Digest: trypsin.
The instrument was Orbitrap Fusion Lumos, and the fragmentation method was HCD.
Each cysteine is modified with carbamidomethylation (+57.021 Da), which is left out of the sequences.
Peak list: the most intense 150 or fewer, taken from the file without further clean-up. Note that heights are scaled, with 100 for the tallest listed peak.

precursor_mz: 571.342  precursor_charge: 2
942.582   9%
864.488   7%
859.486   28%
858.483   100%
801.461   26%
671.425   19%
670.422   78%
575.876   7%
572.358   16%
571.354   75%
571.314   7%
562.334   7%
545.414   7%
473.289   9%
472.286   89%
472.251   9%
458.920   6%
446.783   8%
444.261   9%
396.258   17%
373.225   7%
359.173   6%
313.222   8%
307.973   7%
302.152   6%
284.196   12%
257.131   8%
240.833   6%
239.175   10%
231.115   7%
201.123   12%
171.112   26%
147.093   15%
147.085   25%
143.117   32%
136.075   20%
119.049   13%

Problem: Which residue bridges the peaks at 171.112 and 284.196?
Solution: A gap of 113.084 fits leucine or isoleucine (L/I), residue mass 113.084.

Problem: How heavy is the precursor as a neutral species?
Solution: Evaluating 2 × (m/z − 1.00728) gives 1140.669 Da.

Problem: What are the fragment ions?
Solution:
* 858.483 = y8
* 472.286 = y4
* 670.422 = y6
* 143.117 = a2
* 859.486 = y8 13C
* 801.461 = y7
* 171.112 = b2
* 671.425 = y6 13C
* 284.196 = b3
* 201.123 = int SL
* 473.289 = y4 13C
* 562.334 = p-H2O++
* 231.115 = int MV
* 302.152 = int LGM

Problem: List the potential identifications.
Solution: GLLGMVVPSLR (confidence 0.99)

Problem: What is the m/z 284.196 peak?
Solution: The peak at m/z 284.196 is assigned to b3, which represents the first 3 residues (GLL), charge 1+.